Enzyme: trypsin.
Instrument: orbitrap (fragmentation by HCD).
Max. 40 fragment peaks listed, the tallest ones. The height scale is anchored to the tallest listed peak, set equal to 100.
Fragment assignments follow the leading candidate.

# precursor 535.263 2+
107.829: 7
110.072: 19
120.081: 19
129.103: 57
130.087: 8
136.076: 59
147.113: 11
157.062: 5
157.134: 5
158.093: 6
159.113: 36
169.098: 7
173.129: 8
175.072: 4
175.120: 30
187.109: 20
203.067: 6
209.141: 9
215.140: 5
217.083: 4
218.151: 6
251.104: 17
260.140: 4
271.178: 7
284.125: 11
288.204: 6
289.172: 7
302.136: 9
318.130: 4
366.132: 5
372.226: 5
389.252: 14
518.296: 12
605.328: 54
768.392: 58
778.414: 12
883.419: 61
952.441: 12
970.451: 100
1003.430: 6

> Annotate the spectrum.
  136.076 Imm-Y
  158.093 y1-NH3
  159.113 a2
  169.098 b2-H2O
  175.072 internal SD-CO
  175.120 y1
  187.109 b2
  203.067 internal SD
  215.140 internal TL
  217.083 internal SE
  251.104 internal YS
  271.178 y2-NH3
  284.125 b3-H2O
  288.204 y2
  302.136 b3
  318.130 internal SET
  366.132 internal SDY
  372.226 y3-NH3
  389.252 y3
  518.296 y4
  605.328 y5
  768.392 y6
  883.419 y7
  952.441 y8-H2O
  970.451 y8

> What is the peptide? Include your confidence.
VSDYSETLR
Match confidence: secure

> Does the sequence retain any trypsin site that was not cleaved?
No missed cleavages.

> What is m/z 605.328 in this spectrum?
The peak at m/z 605.328 belongs to y5, i.e. the last 5 residues (SETLR), charge 1+.

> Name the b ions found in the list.
b2 and b3.